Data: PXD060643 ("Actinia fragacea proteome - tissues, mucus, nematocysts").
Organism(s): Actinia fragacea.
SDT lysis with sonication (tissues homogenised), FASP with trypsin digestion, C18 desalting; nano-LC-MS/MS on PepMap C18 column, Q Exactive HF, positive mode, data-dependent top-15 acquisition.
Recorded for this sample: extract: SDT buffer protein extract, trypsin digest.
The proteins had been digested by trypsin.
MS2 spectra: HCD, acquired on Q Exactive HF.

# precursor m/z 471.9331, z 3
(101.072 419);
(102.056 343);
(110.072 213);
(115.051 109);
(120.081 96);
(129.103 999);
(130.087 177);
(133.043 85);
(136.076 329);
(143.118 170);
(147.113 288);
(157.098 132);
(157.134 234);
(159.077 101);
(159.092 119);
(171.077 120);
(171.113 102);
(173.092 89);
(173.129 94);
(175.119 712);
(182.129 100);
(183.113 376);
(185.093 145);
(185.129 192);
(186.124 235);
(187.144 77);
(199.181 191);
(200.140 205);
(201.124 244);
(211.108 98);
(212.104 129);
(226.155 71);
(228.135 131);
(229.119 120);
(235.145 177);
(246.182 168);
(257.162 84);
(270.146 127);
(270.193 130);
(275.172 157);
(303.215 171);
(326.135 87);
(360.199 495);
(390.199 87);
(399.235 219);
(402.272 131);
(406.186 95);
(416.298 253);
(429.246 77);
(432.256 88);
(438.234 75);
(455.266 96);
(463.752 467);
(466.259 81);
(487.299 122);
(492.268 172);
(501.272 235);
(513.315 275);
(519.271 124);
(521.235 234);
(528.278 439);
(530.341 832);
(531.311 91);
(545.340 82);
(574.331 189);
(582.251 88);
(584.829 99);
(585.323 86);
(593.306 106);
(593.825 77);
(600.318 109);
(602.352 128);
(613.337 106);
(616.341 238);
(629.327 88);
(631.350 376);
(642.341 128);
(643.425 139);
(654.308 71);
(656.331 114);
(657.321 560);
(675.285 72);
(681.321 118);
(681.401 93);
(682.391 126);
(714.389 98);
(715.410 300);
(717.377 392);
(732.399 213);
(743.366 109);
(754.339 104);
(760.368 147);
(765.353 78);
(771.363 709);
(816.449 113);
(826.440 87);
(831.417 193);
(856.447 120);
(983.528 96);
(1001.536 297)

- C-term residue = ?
  Arginine, R.

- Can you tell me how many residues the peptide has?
  11 residues.

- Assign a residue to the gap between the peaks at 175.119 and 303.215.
  A residue mass of 128.095, that of lysine (K), matches the observed gap of 128.096.

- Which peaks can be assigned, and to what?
  y(1) = 175.12; y(2) = 303.22; y(3) = 416.30; y(4) = 530.34; y(5) = 643.43; b(2) = 270.19; b(3) = 399.24; b(4) = 528.28; b(5) = 657.32; b(6) = 771.36; y(3)-NH3++ = 200.14; y(4)-NH3 = 513.32; y(4)-NH3++ = 257.16; b(6)-NH3 = 754.34; a(5) = 629.33; a(6) = 743.37; prec-NH3+++ = 466.26; Imm-E = 102.06

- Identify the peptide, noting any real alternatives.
  RLEEENINLKR, probability 99%

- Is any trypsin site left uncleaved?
  Missed after R1 and K10; count 2.

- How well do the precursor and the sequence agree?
  The computed m/z is 471.9318; the error is therefore +2.8 ppm.

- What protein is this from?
  Major antigen-like (LOC116302485, A0A6P8ILG1, Actinia tenebrosa), residues 1582 to 1592.

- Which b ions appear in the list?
  b2, b3, b4, b5 and b6.